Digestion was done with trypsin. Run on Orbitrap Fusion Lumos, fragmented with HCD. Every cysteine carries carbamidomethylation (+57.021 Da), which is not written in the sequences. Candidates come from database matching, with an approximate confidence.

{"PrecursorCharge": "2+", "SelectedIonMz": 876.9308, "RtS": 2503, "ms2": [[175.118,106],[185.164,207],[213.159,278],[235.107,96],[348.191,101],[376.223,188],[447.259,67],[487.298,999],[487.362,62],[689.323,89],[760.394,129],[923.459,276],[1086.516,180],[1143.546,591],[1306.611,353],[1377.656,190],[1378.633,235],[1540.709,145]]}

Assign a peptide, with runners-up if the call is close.
VLYAYGYYTGDPSKR
Probability: 99%

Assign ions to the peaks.
175.12,y1
487.30,y4
760.39,y7
923.46,y8
1086.52,y9
1143.55,y10
1306.61,y11
1377.66,y12
689.32,y12 2+
1540.71,y13
213.16,b2
376.22,b3
447.26,b4
185.16,a2
235.11,internal YA
348.19,internal LYA

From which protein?
Glutathione S-transferase 3, mitochondrial (Mgst3, Q9CPU4), residues 98 to 112.

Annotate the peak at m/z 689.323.
The peak at m/z 689.323 is the ion y12 2+, which here means the last 12 residues (AYGYYTGDPSKR), charge 2+.

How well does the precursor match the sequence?
Calculated m/z: 876.9332; error: -2.8 ppm.

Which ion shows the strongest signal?
The ion y4 gives the peak at m/z 487.298; it corresponds to the last 4 residues (PSKR), charge 1+.